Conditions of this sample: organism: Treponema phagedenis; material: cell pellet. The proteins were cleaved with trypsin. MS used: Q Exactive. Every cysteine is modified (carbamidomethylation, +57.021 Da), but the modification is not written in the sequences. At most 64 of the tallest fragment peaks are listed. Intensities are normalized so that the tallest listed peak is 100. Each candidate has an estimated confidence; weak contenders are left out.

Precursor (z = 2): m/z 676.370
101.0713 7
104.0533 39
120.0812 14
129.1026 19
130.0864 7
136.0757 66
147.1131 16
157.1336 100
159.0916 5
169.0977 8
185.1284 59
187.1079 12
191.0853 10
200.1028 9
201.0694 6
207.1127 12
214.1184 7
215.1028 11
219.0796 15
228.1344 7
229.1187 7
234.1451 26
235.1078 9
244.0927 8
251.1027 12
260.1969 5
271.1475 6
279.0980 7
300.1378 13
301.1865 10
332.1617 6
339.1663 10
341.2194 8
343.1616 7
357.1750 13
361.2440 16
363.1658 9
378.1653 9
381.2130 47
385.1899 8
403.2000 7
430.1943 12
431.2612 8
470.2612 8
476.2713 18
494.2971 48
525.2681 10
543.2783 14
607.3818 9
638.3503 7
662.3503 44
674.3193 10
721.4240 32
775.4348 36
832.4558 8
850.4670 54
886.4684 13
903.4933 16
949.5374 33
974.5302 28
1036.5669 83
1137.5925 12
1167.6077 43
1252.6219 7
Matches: {"AIMSVENILFSK": "99%"}
Modified residues: none
Matched intensity: 66%
Source protein: HD domain-containing protein (FUT82_15730, A0A0B7H226)
Protein positions: 223-234
Precursor neutral mass: 1350.725 Da
Residues whose order the peaks leave open: A1-I2
Fragment matches: 104.0533 is imm(M) | 120.0812 is imm(F) | 129.1026 is y1-H2O+ | 130.0864 is y1-NH3+ | 147.1131 is y1+ | 157.1336 is a2+ | 169.0977 is internal SV-H2O | 185.1284 is b2+ | 187.1079 is internal SV | 191.0853 is internal MS-CO | 201.0694 is internal MS-H2O | 207.1127 is internal FS-CO | 219.0796 is internal MS | 228.1344 is internal NI | 229.1187 is internal VE | 234.1451 is y2+ | 235.1078 is internal FS | 244.0927 is internal EN | 332.1617 is internal IMS | 339.1663 is internal ENI-H2O | 341.2194 is internal NIL | 343.1616 is internal VEN | 357.1750 is internal ENI | 381.2130 is y3+ | 385.1899 is b4-H2O+ | 403.2000 is b4+ | 430.1943 is internal SVEN | 470.2612 is internal ENIL | 494.2971 is y4+ | 607.3818 is y5+ | 721.4240 is y6+ | 832.4558 is y7-H2O+ | 850.4670 is y7+ | 949.5374 is y8+ | 1036.5669 is y9+ | 1167.6077 is y10+